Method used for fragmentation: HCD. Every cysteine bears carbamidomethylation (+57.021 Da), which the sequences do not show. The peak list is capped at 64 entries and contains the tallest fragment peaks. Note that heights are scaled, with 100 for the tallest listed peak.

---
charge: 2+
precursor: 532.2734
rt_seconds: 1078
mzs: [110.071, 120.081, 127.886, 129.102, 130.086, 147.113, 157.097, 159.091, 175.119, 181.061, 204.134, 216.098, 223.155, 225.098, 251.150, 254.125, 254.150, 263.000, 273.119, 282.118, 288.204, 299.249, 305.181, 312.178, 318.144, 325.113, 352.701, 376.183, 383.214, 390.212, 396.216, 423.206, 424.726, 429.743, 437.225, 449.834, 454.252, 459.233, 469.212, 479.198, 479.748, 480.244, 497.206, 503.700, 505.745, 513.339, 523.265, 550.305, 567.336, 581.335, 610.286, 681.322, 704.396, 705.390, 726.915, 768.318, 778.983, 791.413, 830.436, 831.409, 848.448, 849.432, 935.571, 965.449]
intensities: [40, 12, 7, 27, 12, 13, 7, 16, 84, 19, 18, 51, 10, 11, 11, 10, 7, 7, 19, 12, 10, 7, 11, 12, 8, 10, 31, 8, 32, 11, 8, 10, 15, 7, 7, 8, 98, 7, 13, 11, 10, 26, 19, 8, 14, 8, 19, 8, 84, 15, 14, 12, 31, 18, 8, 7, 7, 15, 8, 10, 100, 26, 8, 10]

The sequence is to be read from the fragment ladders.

The precursor m/z of 532.2734 at charge 2+ translates to a neutral mass of 1062.532 Da.

Reading the y ions from the C-terminus, with water plus a proton (19.018) as the start:
y1 175.119: +156.101 = R
y2 312.178: +137.059 = H
y3 383.214: +71.036 = A
y4 454.252: +71.038 = A
y5 567.336: +113.084 = L/I
y6 704.396: +137.060 = H
y8 848.448: +144.052 = a gap that may be G + S (this step gives no order)
Last y ion to MH+: 215.09 = a gap that may be N + T, or Q + S (this step gives no order)

The b-ion series, read from the N-terminus, with a start of 1.007 (one proton):
b2 216.098: +215.091 = a gap that may be N + T, or Q + S (this step gives no order)
b3 273.119: +57.021 = G
b5 497.206: +224.087 = a gap that may be H + S (this step gives no order)
b6 610.286: +113.080 = L/I

From b 273.119, y 704.396 and the neutral mass: 87.03 = S

Sequence with mass gaps: {215.091}GSHLAAHR. L stands for leucine or isoleucine, which have the same mass.

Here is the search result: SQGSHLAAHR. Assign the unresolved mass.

The gap of 215.091 is SQ, calculated 215.091.
Calculated mass 1062.532 Da; observed 1062.532 Da.

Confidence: 99%
Peak assignments:
- 110.071: imm(H)
- 175.119: y1+
- 216.098: b2+
- 223.155: internal HL-CO
- 225.098: internal SH
- 251.150: internal HL
- 273.119: b3+
- 282.118: internal GSH
- 312.178: y2+
- 352.701: y6++
- 383.214: y3+
- 396.216: y7++
- 424.726: y8++
- 437.225: y4-NH3+
- 454.252: y4+
- 469.212: a5+
- 479.198: b5-H2O+
- 479.748: y9-H2O++
- 480.244: y9-NH3++
- 497.206: b5+
- 523.265: precursor-H2O++
- 550.305: y5-NH3+
- 567.336: y5+
- 610.286: b6+
- 704.396: y6+
- 830.436: y8-H2O+
- 848.448: y8+